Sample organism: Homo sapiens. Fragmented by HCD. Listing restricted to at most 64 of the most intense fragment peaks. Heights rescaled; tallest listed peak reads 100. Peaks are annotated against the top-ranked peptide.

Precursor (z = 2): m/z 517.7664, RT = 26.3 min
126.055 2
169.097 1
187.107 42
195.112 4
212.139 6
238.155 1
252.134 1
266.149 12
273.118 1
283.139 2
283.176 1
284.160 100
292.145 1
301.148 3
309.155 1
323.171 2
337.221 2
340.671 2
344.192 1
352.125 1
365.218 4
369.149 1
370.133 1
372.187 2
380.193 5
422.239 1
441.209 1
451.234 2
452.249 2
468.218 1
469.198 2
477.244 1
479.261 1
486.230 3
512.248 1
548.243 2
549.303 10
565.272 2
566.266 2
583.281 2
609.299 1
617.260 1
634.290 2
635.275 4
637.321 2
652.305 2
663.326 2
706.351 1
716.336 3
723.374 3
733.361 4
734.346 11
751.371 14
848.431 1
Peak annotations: 284.16 (y3+ +PPA), 452.25 (y5+ +PA), 549.30 (y6+ +P), 187.11 (b2+ +VS), 301.15 (b3+ +N), 372.19 (b4+ +A), 486.23 (b6+ +GG), 583.28 (b7+ +P), 751.37 (b9+ +PA), 848.43 (b10+ +P), 266.15 (y3-H2O+), 169.10 (b2-H2O+), 283.14 (b3-H2O+), 468.22 (b6-H2O+), 565.27 (b7-H2O+), 733.36 (b9-H2O+), 734.35 (b9-NH3+), 344.19 (a4+), 723.37 (a9+), 195.11 (int PP), 252.13 (int GPP), 273.12 (int SNA), 309.16 (int GGPP), 323.17 (int GPPA)
Possible sequences:
* VSNAGGPPAPPA, secure, 99%
Mods: none
Formula: C45H71N13O15
Calculated mass: 1033.5193 Da
Matched intensity: 78%
Cleavages seen: 7 of 11
Source protein: Vasodilator-stimulated phosphoprotein (VASP, P50552)
Measured neutral mass: 1033.518 Da